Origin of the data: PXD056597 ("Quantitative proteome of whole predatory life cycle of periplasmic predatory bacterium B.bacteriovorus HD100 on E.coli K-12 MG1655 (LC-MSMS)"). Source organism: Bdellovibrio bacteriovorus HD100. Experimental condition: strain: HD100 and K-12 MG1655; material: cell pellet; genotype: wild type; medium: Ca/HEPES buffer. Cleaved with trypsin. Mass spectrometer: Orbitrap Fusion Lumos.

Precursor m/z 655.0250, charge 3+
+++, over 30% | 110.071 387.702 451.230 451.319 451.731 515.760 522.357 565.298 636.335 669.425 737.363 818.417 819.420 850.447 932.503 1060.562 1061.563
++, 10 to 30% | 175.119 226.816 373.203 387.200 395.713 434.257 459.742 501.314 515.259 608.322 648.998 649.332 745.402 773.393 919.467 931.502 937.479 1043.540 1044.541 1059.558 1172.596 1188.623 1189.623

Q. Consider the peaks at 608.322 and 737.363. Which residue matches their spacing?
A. Subtraction gives 129.041, which matches the residue mass of glutamate (E) (129.043).

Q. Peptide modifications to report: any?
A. Yes, specifically a TMTpro tag on the N-terminus and a TMTpro tag on K12.

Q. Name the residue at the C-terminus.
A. K, that is, lysine.

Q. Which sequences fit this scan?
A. [TMTpro]-TSDELSQTQFAK[TMTpro], 0.99

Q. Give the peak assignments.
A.
451.319: y1
522.357: y2
608.322: b3
669.425: y3
737.363: b4
850.447: b5
919.467: b6-H2O
937.479: b6
Probably co-isolated: [TMTpro]-EMAHQQIGMEVLNR/3 at m/z 654.01, with y1 175.119, y4 501.314, b2 565.298, b3 636.335, b4 773.393, y7 818.417, y8 931.502, y9 1059.558